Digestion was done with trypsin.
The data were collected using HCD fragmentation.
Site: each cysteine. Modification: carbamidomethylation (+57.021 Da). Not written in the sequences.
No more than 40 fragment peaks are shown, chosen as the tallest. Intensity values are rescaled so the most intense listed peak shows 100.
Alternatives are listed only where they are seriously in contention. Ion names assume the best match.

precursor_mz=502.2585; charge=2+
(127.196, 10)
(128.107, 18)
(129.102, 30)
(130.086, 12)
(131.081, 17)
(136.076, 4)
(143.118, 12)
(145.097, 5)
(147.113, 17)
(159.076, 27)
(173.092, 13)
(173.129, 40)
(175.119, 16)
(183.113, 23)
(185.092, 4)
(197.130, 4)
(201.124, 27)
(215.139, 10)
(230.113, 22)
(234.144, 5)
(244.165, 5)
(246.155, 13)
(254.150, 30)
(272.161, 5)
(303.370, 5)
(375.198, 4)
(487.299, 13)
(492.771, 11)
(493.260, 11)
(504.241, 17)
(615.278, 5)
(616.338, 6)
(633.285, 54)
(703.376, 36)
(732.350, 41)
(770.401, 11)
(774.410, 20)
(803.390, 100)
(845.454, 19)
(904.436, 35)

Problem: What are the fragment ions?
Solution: y7 = 803.390, y5 = 633.285, y6 = 732.350, a2 = 173.129, y8 = 904.436, b3-H2O = 254.150, b2 = 201.124, b2-H2O = 183.113, y4 = 504.241, y1 = 175.119, y2 = 246.155, internal TA = 173.092, b3 = 272.161, a3 = 244.165, y5-H2O = 615.278, internal TA-CO = 145.097, y3 = 375.198

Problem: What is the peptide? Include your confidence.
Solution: VTAVEEEAR [0.99]

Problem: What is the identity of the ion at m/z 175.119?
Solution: m/z 175.119 is y1: the last residue (R), charge 1+.

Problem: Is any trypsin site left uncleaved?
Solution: No missed cleavages.

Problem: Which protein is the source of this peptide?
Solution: Band 4.1-like protein 2 (EPB41L2, A0A2B4RUM3), residues 291 to 299.